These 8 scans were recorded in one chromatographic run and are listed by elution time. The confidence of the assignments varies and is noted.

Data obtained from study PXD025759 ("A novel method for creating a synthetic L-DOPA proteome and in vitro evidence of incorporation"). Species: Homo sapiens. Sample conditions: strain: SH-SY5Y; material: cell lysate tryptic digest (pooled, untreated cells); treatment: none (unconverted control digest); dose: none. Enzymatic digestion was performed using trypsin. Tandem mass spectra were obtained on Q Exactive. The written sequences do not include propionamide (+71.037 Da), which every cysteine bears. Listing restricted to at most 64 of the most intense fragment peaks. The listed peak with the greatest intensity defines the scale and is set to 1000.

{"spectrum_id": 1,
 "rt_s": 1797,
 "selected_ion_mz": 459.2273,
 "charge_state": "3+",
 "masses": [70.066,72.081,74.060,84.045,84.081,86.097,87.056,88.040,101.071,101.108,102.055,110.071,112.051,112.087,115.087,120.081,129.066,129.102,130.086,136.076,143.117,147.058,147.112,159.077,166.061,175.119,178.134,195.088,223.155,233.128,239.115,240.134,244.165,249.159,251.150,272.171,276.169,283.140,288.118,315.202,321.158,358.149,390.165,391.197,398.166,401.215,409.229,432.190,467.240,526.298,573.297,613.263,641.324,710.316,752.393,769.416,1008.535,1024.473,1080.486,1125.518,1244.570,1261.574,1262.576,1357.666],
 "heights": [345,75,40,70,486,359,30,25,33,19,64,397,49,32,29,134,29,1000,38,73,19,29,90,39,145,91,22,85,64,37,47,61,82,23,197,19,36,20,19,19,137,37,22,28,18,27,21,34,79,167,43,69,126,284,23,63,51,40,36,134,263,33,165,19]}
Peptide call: IHTGEKPYECK (uncertain, 50%); else LHTGEKPYECK (uncertain, 50%)
These differ only by I and L, which have the same mass.
Measured neutral mass: 1374.660 Da
Identified fragments for the first candidate: immonium P at 70.066, y1²⁺ at 74.060, immonium E-H2O at 84.045, immonium K-NH3 at 84.081, immonium L/I at 86.097, immonium K at 101.108, immonium E at 102.055, immonium H at 110.071, y1-H2O at 129.102, y1-NH3 at 130.086, immonium Y at 136.076, y1 at 147.112, TG internal at 159.077, a2 at 223.155, HT internal at 239.115, b2 at 251.150, TGE internal at 288.118, y2 at 321.158, PYE internal at 390.165, y3-H2O at 432.190, y4 at 613.263, y5 at 710.316, y8 at 1024.473, y9 at 1125.518, y10-H2O at 1244.570, y10 at 1262.576
Likely also present: FKDPNAPK (2+), giving y2 at 244.165, b2 at 276.169, y3 at 315.202, b3 at 391.197, y5 at 526.298, y6 at 641.324, y7 at 769.416

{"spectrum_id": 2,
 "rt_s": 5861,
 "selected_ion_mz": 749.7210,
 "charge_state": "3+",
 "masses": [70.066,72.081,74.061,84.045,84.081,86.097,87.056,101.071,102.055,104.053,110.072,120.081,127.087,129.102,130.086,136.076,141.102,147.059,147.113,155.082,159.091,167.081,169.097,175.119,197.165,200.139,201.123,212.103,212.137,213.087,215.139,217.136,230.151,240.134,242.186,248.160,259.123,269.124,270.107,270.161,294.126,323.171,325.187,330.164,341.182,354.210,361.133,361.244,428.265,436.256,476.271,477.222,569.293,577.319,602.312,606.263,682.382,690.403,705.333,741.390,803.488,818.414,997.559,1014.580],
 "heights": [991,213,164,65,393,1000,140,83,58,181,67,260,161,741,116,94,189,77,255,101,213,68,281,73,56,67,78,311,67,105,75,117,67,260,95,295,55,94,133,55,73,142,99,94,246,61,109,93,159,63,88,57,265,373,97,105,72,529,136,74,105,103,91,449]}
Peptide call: KIWCFGPDGTGPNILTDITK (secure, 99%)
Measured neutral mass: 2246.141 Da
Stretches of unproven order: K1-I2, F5-G11, P12-N13
Identified fragments: immonium P at 70.066, y1²⁺ at 74.061, immonium K-NH3 at 84.081, immonium L/I at 86.097, immonium N at 87.056, immonium F at 120.081, GP-CO internal at 127.087, y1-H2O at 129.102, y1-NH3 at 130.086, y1 at 147.113, GP internal at 155.082, immonium W at 159.091, PN internal at 212.103, PD internal at 213.087, LT internal at 215.139, y2-H2O at 230.151, b2 at 242.186, y2 at 248.160, GPN internal at 269.124, GPD internal at 270.107, PNI internal at 325.187, LTD internal at 330.164, WC internal at 361.133, y3 at 361.244, b3 at 428.265, y4 at 476.271, y5 at 577.319, b4 at 602.312, y6 at 690.403, y7 at 803.488, y9-NH3 at 997.559, y9 at 1014.580

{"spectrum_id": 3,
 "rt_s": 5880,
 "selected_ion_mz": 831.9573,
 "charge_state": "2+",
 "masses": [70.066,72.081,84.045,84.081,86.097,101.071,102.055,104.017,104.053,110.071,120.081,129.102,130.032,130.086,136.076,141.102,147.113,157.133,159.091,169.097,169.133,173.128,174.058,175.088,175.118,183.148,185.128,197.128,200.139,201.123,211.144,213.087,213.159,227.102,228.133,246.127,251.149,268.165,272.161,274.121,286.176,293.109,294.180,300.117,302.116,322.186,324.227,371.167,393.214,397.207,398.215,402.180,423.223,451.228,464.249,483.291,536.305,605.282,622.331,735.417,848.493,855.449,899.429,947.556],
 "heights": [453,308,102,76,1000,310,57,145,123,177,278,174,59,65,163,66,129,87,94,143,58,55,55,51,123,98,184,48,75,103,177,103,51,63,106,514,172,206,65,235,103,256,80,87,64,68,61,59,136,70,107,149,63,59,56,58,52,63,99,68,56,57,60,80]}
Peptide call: CVQSNIVLLTQAFR (secure, 99%)
Measured neutral mass: 1661.900 Da
Stretches of unproven order: C1-V2, S4-I6, T10-A12
Identified fragments: immonium V at 72.081, immonium Q-NH3 at 84.045, immonium L/I at 86.097, immonium Q at 101.071, immonium F at 120.081, y1 at 175.118, a2 at 246.127, b2 at 274.121, y2 at 322.186, b3 at 402.180, y5 at 622.331, y6 at 735.417, y7 at 848.493, y8 at 947.556

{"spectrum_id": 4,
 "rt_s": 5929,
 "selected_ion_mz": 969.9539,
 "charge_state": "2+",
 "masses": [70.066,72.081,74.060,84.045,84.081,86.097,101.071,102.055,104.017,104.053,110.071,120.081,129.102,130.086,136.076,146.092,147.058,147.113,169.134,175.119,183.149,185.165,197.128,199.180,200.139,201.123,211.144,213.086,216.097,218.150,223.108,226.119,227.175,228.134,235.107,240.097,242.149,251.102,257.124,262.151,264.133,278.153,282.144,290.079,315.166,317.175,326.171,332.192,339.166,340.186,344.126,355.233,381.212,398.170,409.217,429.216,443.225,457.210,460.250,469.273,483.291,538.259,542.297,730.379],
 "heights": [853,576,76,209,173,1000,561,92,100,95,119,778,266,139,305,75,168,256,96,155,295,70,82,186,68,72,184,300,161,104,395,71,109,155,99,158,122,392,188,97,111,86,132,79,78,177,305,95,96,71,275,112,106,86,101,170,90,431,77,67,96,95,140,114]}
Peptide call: SYFSQYGEVVDCVIMK (probable, 90%)
Measured neutral mass: 1937.893 Da
Stretches of unproven order: S1-Y2, S4-I14
Identified fragments: immonium V at 72.081, immonium E-H2O at 84.045, immonium K-NH3 at 84.081, immonium L/I at 86.097, immonium Q at 101.071, immonium E at 102.055, immonium M at 104.053, immonium F at 120.081, y1-H2O at 129.102, y1-NH3 at 130.086, immonium Y at 136.076, y1 at 147.113, a2 at 223.108, b2 at 251.102, y2 at 278.153, b3 at 398.170

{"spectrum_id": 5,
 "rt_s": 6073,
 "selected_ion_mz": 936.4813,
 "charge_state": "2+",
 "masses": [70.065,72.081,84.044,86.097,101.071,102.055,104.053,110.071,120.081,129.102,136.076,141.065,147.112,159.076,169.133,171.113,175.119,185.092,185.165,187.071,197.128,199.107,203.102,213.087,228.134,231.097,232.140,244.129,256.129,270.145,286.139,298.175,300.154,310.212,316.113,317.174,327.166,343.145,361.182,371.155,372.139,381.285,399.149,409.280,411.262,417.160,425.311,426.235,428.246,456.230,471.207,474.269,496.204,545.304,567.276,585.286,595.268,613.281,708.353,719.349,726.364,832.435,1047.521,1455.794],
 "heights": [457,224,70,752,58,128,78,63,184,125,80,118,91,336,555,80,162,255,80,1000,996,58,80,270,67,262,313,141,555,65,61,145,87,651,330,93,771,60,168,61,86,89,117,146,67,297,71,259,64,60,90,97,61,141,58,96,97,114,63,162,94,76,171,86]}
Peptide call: GEETPVIVGSALCALEGR (secure, 99%)
Measured neutral mass: 1870.948 Da
Stretches of unproven order: G1-E2, P5-V6, G9-A11
Identified fragments: immonium P at 70.065, immonium V at 72.081, immonium E-H2O at 84.044, immonium L/I at 86.097, immonium E at 102.055, a2 at 159.076, PV-CO internal at 169.133, TP-CO internal at 171.113, y1 at 175.119, b2 at 187.071, PV internal at 197.128, TP internal at 199.107, ET-CO internal at 203.102, ET-H2O internal at 213.087, ET internal at 231.097, y2 at 232.140, VGS internal at 244.129, TPV internal at 298.175, LEG internal at 300.154, PVI internal at 310.212, b3 at 316.113, y3 at 361.182, b4-H2O at 399.149, PVIV internal at 409.280, TPVI internal at 411.262, b4 at 417.160, y4 at 474.269, b5-H2O at 496.204, y5 at 545.304, a6 at 585.286, b6-H2O at 595.268, b6 at 613.281, b7-H2O at 708.353, y6 at 719.349, b7 at 726.364, y7 at 832.435, y10 at 1047.521, y14 at 1455.794

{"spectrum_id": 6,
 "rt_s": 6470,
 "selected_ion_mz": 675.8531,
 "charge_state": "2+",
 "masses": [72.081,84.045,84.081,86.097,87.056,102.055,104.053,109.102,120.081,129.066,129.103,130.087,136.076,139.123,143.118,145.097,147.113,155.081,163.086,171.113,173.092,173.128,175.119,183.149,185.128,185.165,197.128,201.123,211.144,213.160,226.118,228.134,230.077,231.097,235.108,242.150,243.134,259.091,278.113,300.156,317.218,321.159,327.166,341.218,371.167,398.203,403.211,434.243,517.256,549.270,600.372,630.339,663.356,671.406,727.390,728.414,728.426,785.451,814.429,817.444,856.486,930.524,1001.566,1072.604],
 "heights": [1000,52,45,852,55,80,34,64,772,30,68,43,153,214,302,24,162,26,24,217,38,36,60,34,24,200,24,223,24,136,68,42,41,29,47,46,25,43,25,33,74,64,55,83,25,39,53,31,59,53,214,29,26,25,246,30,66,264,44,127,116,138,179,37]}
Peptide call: GIEELFLDLCK (secure, 99%)
Measured neutral mass: 1349.692 Da
Stretches of unproven order: G1-I2, E4-L7
Identified fragments: immonium E-H2O at 84.045, immonium K-NH3 at 84.081, immonium L/I at 86.097, immonium E at 102.055, immonium F at 120.081, y1-H2O at 129.103, y1-NH3 at 130.087, a2 at 143.118, y1 at 147.113, b2 at 171.113, b3 at 300.156, y2 at 321.159, y3 at 434.243, y4 at 549.270
Likely also present: LVQIEYALAAVAGGAPSVGIK (3+), giving b2 at 213.160, y3 at 317.218, b3 at 341.218, y6 at 600.372, y7 at 671.406, y8 at 728.426, y9 at 785.451, b7 at 817.444, y10 at 856.486, b8 at 930.524, b9 at 1001.566, b10 at 1072.604

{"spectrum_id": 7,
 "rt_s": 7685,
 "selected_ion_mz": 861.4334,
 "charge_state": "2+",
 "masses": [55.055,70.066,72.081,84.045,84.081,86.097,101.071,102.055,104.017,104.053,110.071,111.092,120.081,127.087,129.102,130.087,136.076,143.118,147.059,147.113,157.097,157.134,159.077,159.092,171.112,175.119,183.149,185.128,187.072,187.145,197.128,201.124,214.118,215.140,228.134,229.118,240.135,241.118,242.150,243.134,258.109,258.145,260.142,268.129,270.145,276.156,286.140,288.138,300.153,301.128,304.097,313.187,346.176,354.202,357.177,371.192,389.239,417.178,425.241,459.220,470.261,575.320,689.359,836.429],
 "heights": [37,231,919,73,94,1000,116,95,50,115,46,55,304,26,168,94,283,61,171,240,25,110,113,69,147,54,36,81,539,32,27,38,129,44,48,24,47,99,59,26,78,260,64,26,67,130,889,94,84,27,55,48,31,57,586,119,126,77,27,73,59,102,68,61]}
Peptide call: DAVALCELFNWLEK (secure, 99%)
Measured neutral mass: 1720.852 Da
Stretches of unproven order: D1-A2, C6-L8
Identified fragments: immonium V at 72.081, immonium E-H2O at 84.045, immonium K-NH3 at 84.081, immonium L/I at 86.097, immonium E at 102.055, immonium F at 120.081, y1-H2O at 129.102, y1-NH3 at 130.087, AV-CO internal at 143.118, y1 at 147.113, AL-CO internal at 157.134, a2 at 159.077, immonium W at 159.092, AV internal at 171.112, AL internal at 185.128, b2 at 187.072, EL-CO internal at 215.140, AVA internal at 242.150, EL internal at 243.134, a3 at 258.145, LC-CO internal at 260.142, b3-H2O at 268.129, y2 at 276.156, b3 at 286.140, LC internal at 288.138, NW internal at 301.128, CE internal at 304.097, b4 at 357.177, y3 at 389.239, LCE internal at 417.178, b5 at 470.261, y4 at 575.320, y5 at 689.359, y6 at 836.429

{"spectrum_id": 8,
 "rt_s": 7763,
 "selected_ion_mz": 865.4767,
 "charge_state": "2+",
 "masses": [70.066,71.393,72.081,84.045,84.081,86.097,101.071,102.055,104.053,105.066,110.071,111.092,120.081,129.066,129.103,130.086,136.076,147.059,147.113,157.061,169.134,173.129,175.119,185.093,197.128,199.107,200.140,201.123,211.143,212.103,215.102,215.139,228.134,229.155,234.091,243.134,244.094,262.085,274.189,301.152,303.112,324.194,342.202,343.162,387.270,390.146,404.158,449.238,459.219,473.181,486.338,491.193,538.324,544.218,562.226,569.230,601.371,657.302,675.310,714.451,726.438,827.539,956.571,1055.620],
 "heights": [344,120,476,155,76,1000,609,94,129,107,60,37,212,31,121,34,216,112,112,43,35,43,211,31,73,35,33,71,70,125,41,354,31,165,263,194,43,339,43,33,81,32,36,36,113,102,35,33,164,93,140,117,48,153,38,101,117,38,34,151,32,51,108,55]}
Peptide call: SCQTALVEILDVIVR (secure, 99%)
Measured neutral mass: 1728.939 Da
Stretches of unproven order: S1-C2
Identified fragments: immonium V at 72.081, immonium E-H2O at 84.045, immonium L/I at 86.097, immonium Q at 101.071, immonium E at 102.055, y1 at 175.119, DV internal at 215.102, EI-CO internal at 215.139, a2 at 234.091, EI internal at 243.134, b2 at 262.085, y2 at 274.189, QTA internal at 301.152, CQ internal at 303.112, LVE-H2O internal at 324.194, LVE internal at 342.202, y3 at 387.270, b3 at 390.146, CQT internal at 404.158, b4-H2O at 473.181, y4 at 486.338, b4 at 491.193, b5-H2O at 544.218, b5 at 562.226, y5 at 601.371, b6-H2O at 657.302, b6 at 675.310, y6 at 714.451, y13-NH3²⁺ at 726.438, y7 at 827.539, y8 at 956.571